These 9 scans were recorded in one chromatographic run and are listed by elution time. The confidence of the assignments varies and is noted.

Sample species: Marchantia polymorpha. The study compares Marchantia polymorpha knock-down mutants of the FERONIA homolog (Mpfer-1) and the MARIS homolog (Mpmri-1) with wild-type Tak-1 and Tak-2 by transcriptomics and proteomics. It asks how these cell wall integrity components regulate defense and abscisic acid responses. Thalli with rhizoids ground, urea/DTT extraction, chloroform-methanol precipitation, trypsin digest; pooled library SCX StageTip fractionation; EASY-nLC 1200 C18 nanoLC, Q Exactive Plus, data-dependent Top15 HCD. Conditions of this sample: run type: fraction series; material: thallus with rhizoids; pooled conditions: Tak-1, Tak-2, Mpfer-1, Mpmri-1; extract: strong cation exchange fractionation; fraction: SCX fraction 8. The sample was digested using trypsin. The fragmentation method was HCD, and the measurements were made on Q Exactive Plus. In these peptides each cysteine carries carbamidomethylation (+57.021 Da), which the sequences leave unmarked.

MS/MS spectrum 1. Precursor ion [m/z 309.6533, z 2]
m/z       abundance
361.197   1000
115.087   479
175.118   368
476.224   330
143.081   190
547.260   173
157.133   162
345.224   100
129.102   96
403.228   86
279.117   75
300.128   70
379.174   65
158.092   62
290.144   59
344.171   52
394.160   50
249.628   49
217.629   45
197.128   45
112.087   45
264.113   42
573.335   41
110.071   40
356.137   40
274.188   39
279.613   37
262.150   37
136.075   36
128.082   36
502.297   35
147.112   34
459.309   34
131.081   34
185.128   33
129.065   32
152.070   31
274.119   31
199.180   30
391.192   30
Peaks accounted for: -
Best candidate: no reliable match

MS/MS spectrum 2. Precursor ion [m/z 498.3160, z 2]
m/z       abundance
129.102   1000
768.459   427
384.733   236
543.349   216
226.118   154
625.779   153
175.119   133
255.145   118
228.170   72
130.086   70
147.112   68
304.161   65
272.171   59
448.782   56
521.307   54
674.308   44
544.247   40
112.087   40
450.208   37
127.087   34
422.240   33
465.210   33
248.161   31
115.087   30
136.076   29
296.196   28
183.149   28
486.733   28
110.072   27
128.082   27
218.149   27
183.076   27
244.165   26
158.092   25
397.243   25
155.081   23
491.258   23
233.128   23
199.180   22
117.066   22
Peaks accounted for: 147.112 is y1 +K, 248.161 is y2 +T, 543.349 is y5 +PVV, 768.459 is y7 +PQ, 384.733 is y7++, 448.782 is y8++ +K, 228.170 is b2 +VK, 129.102 is y1-H2O, 130.086 is y1-NH3, 296.196 is int. PVV, 397.243 is int. PVVT, 422.240 is int. PQPV, 521.307 is int. PQPVV
Best candidate: VKPQPVVTK, probability 0.85; another sequence or form, probability 0.15
PTMs: none

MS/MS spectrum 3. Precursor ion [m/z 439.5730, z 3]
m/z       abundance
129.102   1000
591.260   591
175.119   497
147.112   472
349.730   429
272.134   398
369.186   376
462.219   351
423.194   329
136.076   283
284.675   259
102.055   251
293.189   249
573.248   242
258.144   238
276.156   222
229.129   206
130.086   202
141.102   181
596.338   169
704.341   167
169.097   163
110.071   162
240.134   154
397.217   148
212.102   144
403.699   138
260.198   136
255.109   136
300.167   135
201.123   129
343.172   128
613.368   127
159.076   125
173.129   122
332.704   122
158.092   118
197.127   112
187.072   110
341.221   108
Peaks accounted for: 147.112 is y1 +K, 276.156 is y2 +E, 462.219 is y4 +GE, 591.260 is y5 +E, 704.341 is y6 +L, 129.102 is b2++ +KK, 613.368 is b5 +ENL, 130.086 is y1-NH3, 258.144 is y2-H2O, 573.248 is y5-H2O, 596.338 is b5-NH3, 102.055 is E immonium
Best candidate: KKENLLEGEEK, probability 0.98
PTMs: none

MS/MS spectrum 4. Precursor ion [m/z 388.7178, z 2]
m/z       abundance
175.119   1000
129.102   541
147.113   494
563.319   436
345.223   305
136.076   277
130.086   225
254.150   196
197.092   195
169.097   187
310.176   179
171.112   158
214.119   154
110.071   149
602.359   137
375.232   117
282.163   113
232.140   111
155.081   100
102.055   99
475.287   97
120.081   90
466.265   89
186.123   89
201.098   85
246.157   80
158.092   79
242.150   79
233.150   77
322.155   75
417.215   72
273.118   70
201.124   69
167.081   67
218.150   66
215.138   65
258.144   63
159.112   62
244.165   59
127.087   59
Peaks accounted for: -
Best candidate: no peptide assigned

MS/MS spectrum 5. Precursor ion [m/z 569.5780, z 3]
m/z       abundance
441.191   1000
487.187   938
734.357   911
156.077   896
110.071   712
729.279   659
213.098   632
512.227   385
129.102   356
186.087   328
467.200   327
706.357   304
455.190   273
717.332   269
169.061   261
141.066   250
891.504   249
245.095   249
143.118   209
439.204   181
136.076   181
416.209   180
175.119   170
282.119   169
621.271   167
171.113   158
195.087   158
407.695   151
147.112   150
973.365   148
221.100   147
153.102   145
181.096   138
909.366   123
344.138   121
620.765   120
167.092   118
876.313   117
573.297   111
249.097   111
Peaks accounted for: -
Best candidate: none found

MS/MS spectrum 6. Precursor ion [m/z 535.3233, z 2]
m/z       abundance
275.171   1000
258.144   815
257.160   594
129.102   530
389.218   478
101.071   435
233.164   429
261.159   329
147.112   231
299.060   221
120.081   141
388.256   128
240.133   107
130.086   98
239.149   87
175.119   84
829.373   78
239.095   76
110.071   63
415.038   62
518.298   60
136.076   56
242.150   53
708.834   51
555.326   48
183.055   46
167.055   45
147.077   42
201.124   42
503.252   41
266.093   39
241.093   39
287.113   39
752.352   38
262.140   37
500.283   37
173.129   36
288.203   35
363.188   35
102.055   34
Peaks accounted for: -
Best candidate: unknown

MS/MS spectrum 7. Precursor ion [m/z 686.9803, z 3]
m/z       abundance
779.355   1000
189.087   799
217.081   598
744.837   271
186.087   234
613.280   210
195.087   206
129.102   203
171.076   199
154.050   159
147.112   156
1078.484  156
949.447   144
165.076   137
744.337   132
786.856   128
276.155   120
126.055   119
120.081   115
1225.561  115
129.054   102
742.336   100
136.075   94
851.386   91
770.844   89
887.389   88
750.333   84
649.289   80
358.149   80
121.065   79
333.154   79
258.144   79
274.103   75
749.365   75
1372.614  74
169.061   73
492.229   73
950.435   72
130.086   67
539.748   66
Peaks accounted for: 649.289 is y6, 750.333 is y7 +T, 851.386 is y8 +T, 171.076 is b3-NH3++, 136.075 is Y immonium
Best candidate: KDNLYKDAMETTSQSGDR, probability 0.60; another sequence or form, probability 0.40

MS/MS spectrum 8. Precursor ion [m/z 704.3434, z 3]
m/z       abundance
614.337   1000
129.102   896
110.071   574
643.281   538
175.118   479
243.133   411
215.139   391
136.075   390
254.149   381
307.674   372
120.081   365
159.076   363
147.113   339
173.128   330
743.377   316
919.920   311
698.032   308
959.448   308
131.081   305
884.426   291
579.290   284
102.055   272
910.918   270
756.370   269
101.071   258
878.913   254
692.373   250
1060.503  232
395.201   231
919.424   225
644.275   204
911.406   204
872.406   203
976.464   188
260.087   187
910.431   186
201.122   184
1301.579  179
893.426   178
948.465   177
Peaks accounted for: 175.118 is y1 +R, 614.337 is y5, 307.674 is y5++, 743.377 is y6 +E, 959.448 is y8 +SE, 1060.503 is y9 +T, 884.426 is y16++, 243.133 is b2 +LE, 919.424 is b17++, 910.431 is b17-H2O++, 910.918 is b17-NH3++, 215.139 is a2, 101.071 is Q immonium, 102.055 is E immonium, 110.071 is H immonium, 919.920 is b17++ isotope
Best candidate: LETGQHLNSATSEEPGWVR, probability 0.90
PTMs: none | Protein match: non-specific serine/threonine protein kinase (MARPO_0192s0004, A0A2R6W166)

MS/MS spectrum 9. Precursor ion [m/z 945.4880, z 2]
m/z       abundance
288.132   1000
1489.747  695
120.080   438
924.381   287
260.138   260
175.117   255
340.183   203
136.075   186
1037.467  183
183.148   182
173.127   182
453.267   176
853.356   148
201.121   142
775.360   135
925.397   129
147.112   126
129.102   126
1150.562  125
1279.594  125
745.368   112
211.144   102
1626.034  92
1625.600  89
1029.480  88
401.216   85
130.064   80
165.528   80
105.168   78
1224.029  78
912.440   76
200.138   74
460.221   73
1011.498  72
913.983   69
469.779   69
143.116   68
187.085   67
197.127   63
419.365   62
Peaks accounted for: 175.117 is y1 +R, 853.356 is y7, 924.381 is y8 +A, 1037.467 is y9 +I, 1150.562 is y10 +L, 1279.594 is y11 +E, 1489.747 is y13 +PL, 745.368 is y13++, 288.132 is b2 +TW, 401.216 is b3 +I, 260.138 is a2, 183.148 is int. IP-CO, 211.144 is int. IP, 340.183 is int. PLE, 453.267 is int. IPLE, 120.080 is F immonium
Best candidate: TWIPLELIASEAEFDR, probability 0.90
PTMs: none